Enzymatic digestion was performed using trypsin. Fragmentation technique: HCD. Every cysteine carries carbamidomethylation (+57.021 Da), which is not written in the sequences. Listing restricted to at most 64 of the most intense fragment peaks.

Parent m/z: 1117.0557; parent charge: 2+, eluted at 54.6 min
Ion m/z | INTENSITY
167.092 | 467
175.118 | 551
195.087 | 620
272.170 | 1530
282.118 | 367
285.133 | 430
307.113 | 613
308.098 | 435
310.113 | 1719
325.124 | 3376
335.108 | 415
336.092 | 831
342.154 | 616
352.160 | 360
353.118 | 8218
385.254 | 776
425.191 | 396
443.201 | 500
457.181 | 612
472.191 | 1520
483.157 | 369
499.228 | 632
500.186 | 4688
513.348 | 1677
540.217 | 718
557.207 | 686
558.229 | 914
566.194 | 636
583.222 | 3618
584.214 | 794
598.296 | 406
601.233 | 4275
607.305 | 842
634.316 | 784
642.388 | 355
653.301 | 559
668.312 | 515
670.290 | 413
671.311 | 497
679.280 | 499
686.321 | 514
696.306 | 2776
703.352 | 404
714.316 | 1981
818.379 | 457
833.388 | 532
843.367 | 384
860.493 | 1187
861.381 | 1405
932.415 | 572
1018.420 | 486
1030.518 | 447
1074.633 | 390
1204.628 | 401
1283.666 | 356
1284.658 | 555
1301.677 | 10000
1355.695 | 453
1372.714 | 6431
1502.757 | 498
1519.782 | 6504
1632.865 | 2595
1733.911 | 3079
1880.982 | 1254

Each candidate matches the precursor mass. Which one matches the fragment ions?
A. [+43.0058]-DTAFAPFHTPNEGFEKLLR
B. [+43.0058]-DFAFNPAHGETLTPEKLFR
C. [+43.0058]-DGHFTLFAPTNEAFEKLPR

Pick C, [+43.0058]-DGHFTLFAPTNEAFEKLPR. Ion matches (b and y): 1 for A, 1 for B and 19 for C.

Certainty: 0.99
Peak identities:
1301.677: y11
353.118: b3
1519.782: y13
1372.714: y12
500.186: b4
601.233: b5
583.222: b5-H2O
325.124: a3
1733.911: y15
696.306: b6-H2O
1632.865: y14
714.316: b6
513.348: y4
272.170: y2
472.191: a4
861.381: b7
1880.982: y16
860.493: y7
385.254: y3
195.087: internal GH
342.154: internal GHF
932.415: b8
1284.658: y11-NH3
175.118: y1
833.388: a7
686.321: a6
443.201: internal GHFT
1502.757: y13-NH3
167.092: internal GH-CO
1355.695: y12-NH3
285.133: internal HF
335.108: b3-H2O
1204.628: y10
843.367: b7-H2O
1283.666: y11-H2O
642.388: y5